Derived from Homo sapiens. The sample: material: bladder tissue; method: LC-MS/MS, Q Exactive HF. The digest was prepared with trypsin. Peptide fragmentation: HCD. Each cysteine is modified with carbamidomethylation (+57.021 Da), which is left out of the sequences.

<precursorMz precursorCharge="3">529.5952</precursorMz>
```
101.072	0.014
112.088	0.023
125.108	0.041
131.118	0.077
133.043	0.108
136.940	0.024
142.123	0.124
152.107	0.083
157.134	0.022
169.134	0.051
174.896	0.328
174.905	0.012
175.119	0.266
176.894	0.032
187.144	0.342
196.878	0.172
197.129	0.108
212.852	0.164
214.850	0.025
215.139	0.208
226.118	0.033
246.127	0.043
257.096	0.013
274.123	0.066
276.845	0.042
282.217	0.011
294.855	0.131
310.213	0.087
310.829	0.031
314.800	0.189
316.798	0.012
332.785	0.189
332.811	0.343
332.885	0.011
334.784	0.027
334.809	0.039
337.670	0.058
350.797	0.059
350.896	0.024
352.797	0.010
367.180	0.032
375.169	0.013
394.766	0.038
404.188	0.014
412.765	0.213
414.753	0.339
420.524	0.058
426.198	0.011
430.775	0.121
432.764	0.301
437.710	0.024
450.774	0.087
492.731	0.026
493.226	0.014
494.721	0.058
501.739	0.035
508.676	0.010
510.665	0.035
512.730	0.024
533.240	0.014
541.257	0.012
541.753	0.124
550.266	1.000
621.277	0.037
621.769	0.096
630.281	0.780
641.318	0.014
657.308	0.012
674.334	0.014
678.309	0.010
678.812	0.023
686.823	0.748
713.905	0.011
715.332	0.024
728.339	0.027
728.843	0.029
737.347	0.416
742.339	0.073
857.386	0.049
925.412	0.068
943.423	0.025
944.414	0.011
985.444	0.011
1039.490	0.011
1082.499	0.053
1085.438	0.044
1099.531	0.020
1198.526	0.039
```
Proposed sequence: LTICPQAENRNDR
Match probability: 99%
Formula: C63H107N23O23S | Share of listed intensity explained: 56% | Cleavages seen: 9 of 12 | Species: Homo sapiens | Precursor neutral mass: 1585.764 Da
Peak assignments: 101.072 -> immonium Q | 112.088 -> immonium R-NH3 | 133.043 -> immonium C(cam) | 175.119 -> y1 | 187.144 -> a2 | 197.129 -> b2-H2O | 215.139 -> b2 | 226.118 -> int PQ | 246.127 -> int IC-CO | 274.123 -> int IC | 310.213 -> b3-H2O | 337.670 -> y5²⁺ | 375.169 -> int TIC | 404.188 -> y3 | 420.524 -> y10³⁺ | 426.198 -> int PQAE | 437.710 -> y7²⁺ | 492.731 -> y8-H2O²⁺ | 493.226 -> y8-NH3²⁺ | 501.739 -> y8²⁺ | 541.257 -> y9-H2O²⁺ | 541.753 -> y9-NH3²⁺ | 550.266 -> y9²⁺ | 621.277 -> y10-H2O²⁺ | 621.769 -> y10-NH3²⁺ | 630.281 -> y10²⁺ | 657.308 -> y5-NH3 | 674.334 -> y5 | 678.309 -> y11-NH3²⁺ | 686.823 -> y11²⁺ | 728.339 -> y12-H2O²⁺ | 728.843 -> y12-H2O²⁺ iso1 | 737.347 -> y12²⁺ | 857.386 -> y7-NH3 | 985.444 -> y8-NH3 | 1082.499 -> y9-NH3 | 1099.531 -> y9